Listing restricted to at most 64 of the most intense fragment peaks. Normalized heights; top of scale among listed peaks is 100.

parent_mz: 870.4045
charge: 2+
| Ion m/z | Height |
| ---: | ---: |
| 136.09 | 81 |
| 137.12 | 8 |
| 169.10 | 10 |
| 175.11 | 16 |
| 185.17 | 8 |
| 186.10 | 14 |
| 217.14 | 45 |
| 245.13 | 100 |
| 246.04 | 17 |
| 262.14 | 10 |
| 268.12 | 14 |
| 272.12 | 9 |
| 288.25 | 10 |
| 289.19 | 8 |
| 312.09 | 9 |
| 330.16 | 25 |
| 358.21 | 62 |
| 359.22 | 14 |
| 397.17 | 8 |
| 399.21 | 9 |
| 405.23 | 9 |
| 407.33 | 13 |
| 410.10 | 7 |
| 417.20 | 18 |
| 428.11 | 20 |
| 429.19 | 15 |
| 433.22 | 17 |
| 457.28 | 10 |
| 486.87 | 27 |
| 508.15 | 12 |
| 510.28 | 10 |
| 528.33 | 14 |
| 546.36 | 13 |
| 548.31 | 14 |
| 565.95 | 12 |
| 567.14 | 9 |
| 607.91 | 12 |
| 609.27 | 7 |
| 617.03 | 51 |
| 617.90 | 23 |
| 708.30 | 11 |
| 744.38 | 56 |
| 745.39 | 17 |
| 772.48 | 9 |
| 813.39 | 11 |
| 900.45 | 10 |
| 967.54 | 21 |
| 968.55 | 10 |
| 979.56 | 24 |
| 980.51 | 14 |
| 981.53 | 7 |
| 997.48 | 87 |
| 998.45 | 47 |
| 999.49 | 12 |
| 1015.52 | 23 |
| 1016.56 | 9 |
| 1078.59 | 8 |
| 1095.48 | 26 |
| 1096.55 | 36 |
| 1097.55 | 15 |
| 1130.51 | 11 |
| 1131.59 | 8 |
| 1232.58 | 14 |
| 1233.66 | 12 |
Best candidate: STPFIVPSS[Phospho]PTEQGGR (85%); else STPFIVPS[Phospho]SPTEQGGR (5%)
Too few site-determining ions to place the modification firmly.
Mods: phosphorylation on S9
Monoisotopic mass: 1738.7927 Da
Error: +1.0 ppm
Matched intensity: 35%
Taxon: Mus musculus
Order not fixed by the main ion series: S1-F4, I5-V6, S8-S9, P10-E12
Marked peaks for the leading candidate: 175.11 [y1], 289.19 [y3], 417.20 [y4], 744.38 [y7], 998.45 [y9], 1095.48 [y10], 548.31 [y10^2+], 433.22 [b4], 272.12 [y3-NH3], 399.21 [y4-H2O], 813.39 [y8-H3PO4], 407.33 [y8-H3PO4^2+], 900.45 [y9-H3PO4], 997.48 [y10-H3PO4], 268.12 [b3-H2O], 528.33 [b5-H2O], 405.23 [a4], 546.36 [y5 or b5], 1096.55 [y11-H3PO4 or b11-H3PO4], 745.39 [y7 M+1], 999.49 [y9 M+1]

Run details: This sample is of Mus musculus origin. Measured on Orbitrap Fusion Lumos. Fragment masses are of low resolution, good to about 0.5 m/z.